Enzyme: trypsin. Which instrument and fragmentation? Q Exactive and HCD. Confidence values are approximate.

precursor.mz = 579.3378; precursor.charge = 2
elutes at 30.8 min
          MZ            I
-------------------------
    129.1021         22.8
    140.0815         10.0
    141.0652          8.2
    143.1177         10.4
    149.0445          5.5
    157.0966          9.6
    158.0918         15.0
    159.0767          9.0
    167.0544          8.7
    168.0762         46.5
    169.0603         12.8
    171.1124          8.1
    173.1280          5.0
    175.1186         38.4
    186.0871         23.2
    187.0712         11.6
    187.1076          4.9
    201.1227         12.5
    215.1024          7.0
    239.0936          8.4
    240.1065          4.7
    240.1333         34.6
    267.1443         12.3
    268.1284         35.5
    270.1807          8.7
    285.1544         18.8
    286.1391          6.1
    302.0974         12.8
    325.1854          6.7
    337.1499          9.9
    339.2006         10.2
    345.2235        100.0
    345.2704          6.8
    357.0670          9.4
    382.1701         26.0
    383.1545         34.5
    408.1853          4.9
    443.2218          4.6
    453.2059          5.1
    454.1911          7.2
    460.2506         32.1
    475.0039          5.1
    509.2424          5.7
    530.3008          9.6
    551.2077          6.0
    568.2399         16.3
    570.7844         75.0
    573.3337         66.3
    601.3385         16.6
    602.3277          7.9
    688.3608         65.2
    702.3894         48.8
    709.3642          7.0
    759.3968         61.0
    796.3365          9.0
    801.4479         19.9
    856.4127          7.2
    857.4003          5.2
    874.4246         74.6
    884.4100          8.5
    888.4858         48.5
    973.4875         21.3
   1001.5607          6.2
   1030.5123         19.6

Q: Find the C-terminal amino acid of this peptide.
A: Arginine, R.

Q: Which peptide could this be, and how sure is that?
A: GVISVTANVAAR
Match confidence: 0.99

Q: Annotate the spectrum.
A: [(702.3894, "y7+"), (888.4858, "y9+"), (175.1186, "y1+"), (129.1021, "a2+"), (801.4479, "y8+"), (601.3385, "y6+"), (158.0918, "y1-NH3+"), (339.2006, "b4-H2O+"), (157.0966, "b2+"), (530.3008, "y5+"), (270.1807, "b3+"), (1001.5607, "y10+")]

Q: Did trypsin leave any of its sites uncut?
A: Missed sites: 0.